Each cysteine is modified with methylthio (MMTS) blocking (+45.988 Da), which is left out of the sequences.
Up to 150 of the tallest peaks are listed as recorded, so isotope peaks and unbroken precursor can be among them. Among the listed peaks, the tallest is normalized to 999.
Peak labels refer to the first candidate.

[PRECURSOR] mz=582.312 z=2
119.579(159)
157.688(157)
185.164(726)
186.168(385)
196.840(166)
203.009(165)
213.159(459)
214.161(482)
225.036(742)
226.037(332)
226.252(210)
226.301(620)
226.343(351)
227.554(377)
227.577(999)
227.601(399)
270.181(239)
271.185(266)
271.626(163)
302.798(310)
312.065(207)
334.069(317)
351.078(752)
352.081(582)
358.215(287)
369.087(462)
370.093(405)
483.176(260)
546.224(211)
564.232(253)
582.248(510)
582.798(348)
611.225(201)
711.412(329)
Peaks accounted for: 225.036 is y(2), 312.065 is y(3), 213.159 is b(2), 185.164 is a(2)
Best match: LVKEVIAVSCG
Chance of being right: 35%

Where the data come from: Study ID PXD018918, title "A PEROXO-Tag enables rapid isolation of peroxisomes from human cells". The biological source of the sample is Homo sapiens. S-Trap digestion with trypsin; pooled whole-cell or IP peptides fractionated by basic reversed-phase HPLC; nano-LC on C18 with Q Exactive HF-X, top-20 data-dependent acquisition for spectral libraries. Sample details: strain: HEK293T; material: whole-cell lysate; extract: none (whole-cell digest); pool: Control-PEROXO and HA-PEROXO cells combined, high pH fractionated. Protease used: trypsin. Spectra from Q Exactive HF-X.